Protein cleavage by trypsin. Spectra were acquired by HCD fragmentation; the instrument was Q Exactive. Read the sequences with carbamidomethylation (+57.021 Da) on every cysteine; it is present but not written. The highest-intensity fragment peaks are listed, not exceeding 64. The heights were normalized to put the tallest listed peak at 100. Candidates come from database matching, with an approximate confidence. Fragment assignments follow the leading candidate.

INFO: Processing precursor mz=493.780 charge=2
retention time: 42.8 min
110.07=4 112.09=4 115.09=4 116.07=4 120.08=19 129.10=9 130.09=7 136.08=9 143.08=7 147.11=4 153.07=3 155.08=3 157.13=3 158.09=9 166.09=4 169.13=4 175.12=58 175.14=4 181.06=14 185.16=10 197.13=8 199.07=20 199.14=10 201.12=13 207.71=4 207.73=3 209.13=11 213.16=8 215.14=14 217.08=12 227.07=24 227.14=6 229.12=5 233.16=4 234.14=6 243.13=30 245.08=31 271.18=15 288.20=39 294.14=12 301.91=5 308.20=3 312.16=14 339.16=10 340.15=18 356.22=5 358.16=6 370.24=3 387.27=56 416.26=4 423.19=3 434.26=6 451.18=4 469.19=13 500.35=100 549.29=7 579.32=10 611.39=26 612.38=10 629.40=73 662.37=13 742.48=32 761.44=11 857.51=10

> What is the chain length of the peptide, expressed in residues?
The peptide is 8 residues long.

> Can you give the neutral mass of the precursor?
985.545 Da, found by subtracting 1.00728 from the m/z and multiplying the difference by 2.

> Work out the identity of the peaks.
y1 175.12
y2 288.20
y3 387.27
y4 500.35
y5 629.40
y6 742.48
y7 857.51
b2 245.08
b3 358.16
y1-17 158.09
y2-17 271.18
y3-17 370.24
y5-18 611.39
b2-18 227.07
b3-18 340.15
b4-18 469.19
a2 217.08
int(LV-28) 185.16
int(DL-28) 201.12
int(LV) 213.16
int(LE-28) 215.14
int(DL) 229.12
int(LE) 243.13
int(LEL) 356.22
immonium R-17 112.09

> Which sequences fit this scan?
EDLELVLR (99%)

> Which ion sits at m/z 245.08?
m/z 245.08 represents b2, namely the first 2 residues (ED), charge 1+.

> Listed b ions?
b2 and b3.

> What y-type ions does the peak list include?
y1, y2, y3, y4, y5, y6 and y7.